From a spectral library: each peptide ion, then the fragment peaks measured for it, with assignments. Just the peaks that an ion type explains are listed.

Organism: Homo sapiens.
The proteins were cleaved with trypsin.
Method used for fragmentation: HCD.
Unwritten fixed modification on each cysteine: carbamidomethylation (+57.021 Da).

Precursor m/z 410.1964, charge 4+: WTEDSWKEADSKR
-----
* 159.092,37 "imm(W)"
* 175.120,9 "y1"
* 186.622,4 "y3-H2O++"
* 187.072,2 "int. AD"
* 187.113,2 "y3-NH3++"
* 195.628,100 "y3++"
* 203.103,9 "int. TE-CO"
* 213.088,1 "int. TE-H2O"
* 231.099,7 "int. TE"
* 260.140,2 "a2"
* 274.118,1 "int. SW"
* 286.188,1 "y2-NH3"
* 288.135,4 "b2"
* 288.660,5 "y5++"
* 298.104,1 "int. EAD-H2O"
* 303.215,5 "y2"
* 315.182,2 "int. WK"
* 316.116,1 "int. EAD"
* 344.177,3 "y6-H2O++"
* 346.126,2 "int. TED"
* 353.180,2 "y6++"
* 369.526,10 "y9+++"
* 390.248,5 "y3"
* 405.940,56 "precursor-NH3++++"
* 406.190,53 "precursor-NH3++++ isotope"
* 407.869,2 "y10+++"
* 417.229,11 "y7++"
* 444.211,5 "int. KEAD"
* 450.882,4 "y11+++"
* 484.566,28 "y12+++"
* 505.276,4 "y4"
* 510.269,3 "y8++"
* 523.221,2 "b8-NH3++"
* 553.786,8 "y9++"
* 602.289,2 "y10-H2O++"
* 602.784,3 "y10-NH3++"
* 611.299,24 "y10++"
* 616.250,7 "b10-NH3++"
* 624.764,1 "b10++"
* 666.815,2 "y11-H2O++"
* 675.820,5 "y11++"
* 705.359,4 "y6"
-----
Certainty: 99%